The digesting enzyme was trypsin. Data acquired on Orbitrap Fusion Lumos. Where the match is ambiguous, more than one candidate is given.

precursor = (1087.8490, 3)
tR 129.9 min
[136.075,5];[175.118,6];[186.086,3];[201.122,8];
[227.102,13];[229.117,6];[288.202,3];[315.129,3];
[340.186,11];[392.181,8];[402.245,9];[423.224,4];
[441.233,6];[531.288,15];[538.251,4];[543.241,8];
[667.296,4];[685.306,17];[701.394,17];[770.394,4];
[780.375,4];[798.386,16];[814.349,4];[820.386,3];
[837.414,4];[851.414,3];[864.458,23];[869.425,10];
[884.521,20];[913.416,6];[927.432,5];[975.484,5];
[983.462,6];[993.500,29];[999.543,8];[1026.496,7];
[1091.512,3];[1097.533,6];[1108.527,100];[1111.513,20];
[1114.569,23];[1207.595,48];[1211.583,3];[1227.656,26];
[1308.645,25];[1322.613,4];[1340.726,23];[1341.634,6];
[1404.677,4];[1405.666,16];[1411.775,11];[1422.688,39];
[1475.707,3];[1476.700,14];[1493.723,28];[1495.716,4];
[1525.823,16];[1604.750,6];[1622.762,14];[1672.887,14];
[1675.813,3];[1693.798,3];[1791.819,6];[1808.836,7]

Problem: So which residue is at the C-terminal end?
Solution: That is arginine (R).

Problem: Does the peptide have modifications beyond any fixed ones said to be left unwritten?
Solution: Yes, specifically acetylation on K24.

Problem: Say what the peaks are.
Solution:
| m/z | ion |
|---|---|
| 1108.527 | y8 |
| 1207.595 | y9 |
| 1422.688 | y11 |
| 993.500 | y7 |
| 1493.723 | y12 |
| 1308.645 | y10 |
| 864.458 | y6 |
| 701.394 | y5 |
| 685.306 | int PELTDE |
| 1405.666 | y11-NH3 |
| 531.288 | y4 |
| 1622.762 | y13 |
| 1476.700 | y12-NH3 |
| 227.102 | int PE |
| 340.186 | int PEL |
| 402.245 | y3 |
| 201.122 | a2 |
| 1808.836 | y15 |
| 1026.496 | b9 |
| 1097.533 | b10 |
| 913.416 | b8 |
| 175.118 | y1 |
| 441.233 | int PELT |
| 1791.819 | y15-NH3 |
| 229.117 | b2 |
| 1604.750 | y13-H2O |
| 136.075 | immonium Y |
| 975.484 | y7-H2O |
| 1404.677 | y11-H2O |
| 1322.613 | b12-H2O |
| 1211.583 | b11 |
| 1091.512 | y8-NH3 |
| 1693.798 | y14 |
| 288.202 | y2 |
| 1475.707 | y12-H2O |
| 186.086 | int AN |
| 315.129 | int ANE |

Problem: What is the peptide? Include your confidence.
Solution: EVPELTDEIANELDAEANTVDEYK[+42.0106]ENLR
Estimated confidence: very likely, 90%

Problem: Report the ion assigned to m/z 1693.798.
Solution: That's y14 at m/z 1693.798, in other words the last 14 residues (AEANTVDEYKENLR), charge 1+.